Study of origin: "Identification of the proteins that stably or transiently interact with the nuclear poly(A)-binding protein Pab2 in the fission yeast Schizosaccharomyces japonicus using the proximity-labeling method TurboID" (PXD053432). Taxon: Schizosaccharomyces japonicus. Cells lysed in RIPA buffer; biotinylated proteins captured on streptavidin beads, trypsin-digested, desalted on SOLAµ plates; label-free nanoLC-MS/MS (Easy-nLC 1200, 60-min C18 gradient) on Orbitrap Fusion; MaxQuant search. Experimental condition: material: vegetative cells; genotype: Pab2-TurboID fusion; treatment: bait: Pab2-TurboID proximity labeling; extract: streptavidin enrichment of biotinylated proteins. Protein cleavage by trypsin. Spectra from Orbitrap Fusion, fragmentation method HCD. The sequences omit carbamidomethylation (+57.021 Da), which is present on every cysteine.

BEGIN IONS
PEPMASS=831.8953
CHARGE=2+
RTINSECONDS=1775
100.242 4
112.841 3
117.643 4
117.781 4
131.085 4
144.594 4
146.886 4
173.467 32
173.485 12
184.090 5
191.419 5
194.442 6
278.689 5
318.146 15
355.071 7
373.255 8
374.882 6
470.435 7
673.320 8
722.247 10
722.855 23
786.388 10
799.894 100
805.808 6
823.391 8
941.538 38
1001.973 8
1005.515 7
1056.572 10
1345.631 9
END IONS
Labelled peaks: 799.894 prec-CH4SO(2+), 941.538 y8, 722.855 y12(2+), 318.146 b3, 1056.572 y9, 722.247 b6, 1345.631 y11, 373.255 y3, 673.320 y11(2+)
Proposed peptides:
1. M[+15.9949]AVCEDPDKLDVVR	good
Molecular formula: C68H115N19O25S2 | Precursor error: +0.5 ppm | Bond coverage: 5 of 13 | Observed mass: 1661.776 Da